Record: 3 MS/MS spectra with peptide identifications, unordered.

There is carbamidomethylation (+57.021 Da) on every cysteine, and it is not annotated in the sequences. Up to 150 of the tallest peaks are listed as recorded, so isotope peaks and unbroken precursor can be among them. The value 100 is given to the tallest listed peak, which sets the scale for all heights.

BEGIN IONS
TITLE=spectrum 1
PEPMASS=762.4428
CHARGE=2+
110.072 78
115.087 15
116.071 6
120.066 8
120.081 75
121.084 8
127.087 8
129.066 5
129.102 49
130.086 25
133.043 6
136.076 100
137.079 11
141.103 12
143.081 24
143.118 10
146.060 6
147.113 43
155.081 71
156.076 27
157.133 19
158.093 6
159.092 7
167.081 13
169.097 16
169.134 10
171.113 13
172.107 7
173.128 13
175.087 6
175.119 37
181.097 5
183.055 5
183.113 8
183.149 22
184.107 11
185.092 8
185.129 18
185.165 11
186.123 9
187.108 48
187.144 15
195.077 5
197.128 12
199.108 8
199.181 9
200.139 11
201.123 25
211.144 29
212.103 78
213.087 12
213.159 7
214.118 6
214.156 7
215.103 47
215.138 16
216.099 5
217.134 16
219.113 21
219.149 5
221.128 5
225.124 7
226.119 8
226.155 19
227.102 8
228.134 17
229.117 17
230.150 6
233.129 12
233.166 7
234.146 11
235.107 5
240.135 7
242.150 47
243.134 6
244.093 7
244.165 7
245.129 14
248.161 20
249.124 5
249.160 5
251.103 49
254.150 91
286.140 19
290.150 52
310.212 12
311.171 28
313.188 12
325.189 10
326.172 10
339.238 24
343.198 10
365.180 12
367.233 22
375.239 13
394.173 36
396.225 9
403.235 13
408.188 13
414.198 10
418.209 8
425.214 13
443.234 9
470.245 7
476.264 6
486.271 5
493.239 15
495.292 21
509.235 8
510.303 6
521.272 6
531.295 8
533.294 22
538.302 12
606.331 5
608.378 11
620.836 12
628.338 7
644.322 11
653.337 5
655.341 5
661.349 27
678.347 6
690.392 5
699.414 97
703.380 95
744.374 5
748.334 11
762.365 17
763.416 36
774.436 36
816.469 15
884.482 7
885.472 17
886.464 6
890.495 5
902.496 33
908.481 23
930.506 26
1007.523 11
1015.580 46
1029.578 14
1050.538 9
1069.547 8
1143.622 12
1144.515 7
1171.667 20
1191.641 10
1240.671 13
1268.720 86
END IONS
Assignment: AALPGVIQIQGDITK, 99%
PTMs: none; Bonds covered: 10 of 14
Fragment ions: 115.087 a2, 129.102 y1-H2O, 130.086 y1-NH3, 143.081 b2, 147.113 y1, 230.150 y2-H2O, 248.161 y2, 443.234 y8-NH3^2+, 533.294 y5, 644.322 y6-NH3, 661.349 y6, 774.436 y7, 884.482 y8-H2O, 885.472 y8-NH3, 902.496 y8, 1015.580 y9, 1171.667 y11, 1268.720 y12

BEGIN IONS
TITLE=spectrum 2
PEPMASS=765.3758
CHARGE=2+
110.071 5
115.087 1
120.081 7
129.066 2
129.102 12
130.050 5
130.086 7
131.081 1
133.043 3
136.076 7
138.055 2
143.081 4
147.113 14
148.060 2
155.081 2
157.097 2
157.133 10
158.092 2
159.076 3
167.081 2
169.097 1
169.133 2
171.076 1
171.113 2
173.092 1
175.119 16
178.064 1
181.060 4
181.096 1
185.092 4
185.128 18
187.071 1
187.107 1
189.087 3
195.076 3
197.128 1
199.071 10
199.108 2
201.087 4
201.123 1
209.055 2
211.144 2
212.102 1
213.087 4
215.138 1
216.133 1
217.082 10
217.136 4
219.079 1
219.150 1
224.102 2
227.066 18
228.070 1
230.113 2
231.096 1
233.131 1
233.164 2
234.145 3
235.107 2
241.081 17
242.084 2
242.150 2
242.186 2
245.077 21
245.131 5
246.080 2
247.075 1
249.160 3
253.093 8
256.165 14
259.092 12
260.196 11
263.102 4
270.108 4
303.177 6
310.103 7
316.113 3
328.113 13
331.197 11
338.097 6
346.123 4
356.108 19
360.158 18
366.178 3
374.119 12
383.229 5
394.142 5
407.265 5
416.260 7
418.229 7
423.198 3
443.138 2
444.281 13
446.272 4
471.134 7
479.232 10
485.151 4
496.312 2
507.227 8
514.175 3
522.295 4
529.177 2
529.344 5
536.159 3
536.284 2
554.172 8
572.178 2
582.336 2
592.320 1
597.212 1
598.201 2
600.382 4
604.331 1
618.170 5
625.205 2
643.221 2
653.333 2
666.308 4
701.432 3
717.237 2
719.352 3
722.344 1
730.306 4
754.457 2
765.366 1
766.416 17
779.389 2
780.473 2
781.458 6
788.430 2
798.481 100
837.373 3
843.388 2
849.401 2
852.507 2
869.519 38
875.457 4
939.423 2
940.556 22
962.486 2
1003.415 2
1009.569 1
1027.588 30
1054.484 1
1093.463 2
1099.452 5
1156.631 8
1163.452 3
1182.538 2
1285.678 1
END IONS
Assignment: EDEESAAPTALLQR, 99%
PTMs: none; Bonds covered: 12 of 13
Fragment ions: 115.087 int. AA-CO, 131.081 int. SA-CO, 143.081 int. AA, 155.081 int. TA-H2O, 157.133 int. AL-CO, 158.092 y1-NH3, 159.076 int. SA, 169.097 int. AP, 171.113 int. PT-CO, 173.092 int. TA, 175.119 y1, 181.096 int. PT-H2O, 185.128 int. AL, 199.108 int. PT, 212.102 int. SAA-H2O, 217.082 a2, 227.066 b2-H2O, 228.070 b2-H2O iso1, 230.113 int. SAA, 231.096 int. EE-CO, 241.081 int. EE-H2O, 242.084 int. EE-H2O iso1, 242.150 int. LQ, 245.077 b2, 246.080 b2 iso1, 259.092 int. EE, 303.177 y2, 346.123 a3, 356.108 b3-H2O, 374.119 b3, 383.229 int. PTAL, 416.260 y3, 485.151 b4-H2O, 496.312 int. PTALL, 529.344 y4, 572.178 b5-H2O, 600.382 y5, 643.221 b6-H2O, 701.432 y6, 780.473 y7-H2O, 781.458 y7-NH3, 798.481 y7, 869.519 y8, 940.556 y9, 1009.569 y10-H2O, 1027.588 y10, 1156.631 y11, 1285.678 y12

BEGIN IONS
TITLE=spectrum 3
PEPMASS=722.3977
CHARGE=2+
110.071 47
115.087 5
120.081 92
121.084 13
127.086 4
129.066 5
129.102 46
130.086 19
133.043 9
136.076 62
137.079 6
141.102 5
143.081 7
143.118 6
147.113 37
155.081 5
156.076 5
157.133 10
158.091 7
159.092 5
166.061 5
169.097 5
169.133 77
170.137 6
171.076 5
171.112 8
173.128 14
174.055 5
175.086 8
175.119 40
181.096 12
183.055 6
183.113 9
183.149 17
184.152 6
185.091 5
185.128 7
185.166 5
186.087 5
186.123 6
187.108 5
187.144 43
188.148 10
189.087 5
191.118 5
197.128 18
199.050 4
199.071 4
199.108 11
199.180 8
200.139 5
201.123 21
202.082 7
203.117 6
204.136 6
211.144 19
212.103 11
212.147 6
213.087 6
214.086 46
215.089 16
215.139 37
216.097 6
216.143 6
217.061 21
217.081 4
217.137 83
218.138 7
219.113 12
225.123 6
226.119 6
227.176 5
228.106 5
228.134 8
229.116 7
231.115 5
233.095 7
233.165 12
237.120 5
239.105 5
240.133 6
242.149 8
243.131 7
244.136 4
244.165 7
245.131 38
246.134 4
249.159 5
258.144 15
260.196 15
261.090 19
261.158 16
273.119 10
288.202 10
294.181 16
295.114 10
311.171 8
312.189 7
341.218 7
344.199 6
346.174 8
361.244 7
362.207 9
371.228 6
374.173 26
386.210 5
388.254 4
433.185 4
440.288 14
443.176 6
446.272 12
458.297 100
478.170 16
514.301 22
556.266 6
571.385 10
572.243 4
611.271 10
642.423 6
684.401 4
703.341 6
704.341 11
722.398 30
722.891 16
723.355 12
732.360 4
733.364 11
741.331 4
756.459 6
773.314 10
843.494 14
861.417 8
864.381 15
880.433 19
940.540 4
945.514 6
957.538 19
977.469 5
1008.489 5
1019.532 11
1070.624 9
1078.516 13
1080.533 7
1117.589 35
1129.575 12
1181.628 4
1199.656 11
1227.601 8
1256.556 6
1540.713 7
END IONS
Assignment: LMELNSNALPTLK, 99%
PTMs: none; Bonds covered: 11 of 12
Fragment ions: 129.102 y1-H2O, 130.086 y1-NH3, 147.113 y1, 217.137 a2, 218.138 a2 iso1, 245.131 b2, 246.134 b2 iso1, 260.196 y2, 273.119 int. SNA, 361.244 y3, 374.173 b3, 440.288 y4-H2O, 458.297 y4, 571.385 y5, 642.423 y6, 722.398 p^2+, 756.459 y7, 843.494 y8, 957.538 y9, 1070.624 y10, 1199.656 y11

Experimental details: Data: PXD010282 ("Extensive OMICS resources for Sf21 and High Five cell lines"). The study's record names Spodoptera frugiperda and Trichoplusia ni. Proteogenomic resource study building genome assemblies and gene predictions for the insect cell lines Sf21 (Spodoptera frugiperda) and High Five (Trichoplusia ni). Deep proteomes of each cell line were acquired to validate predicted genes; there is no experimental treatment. Protein cleavage by trypsin. Fragment m/z values are singly charged equivalents where a charge could be assigned, and as recorded otherwise.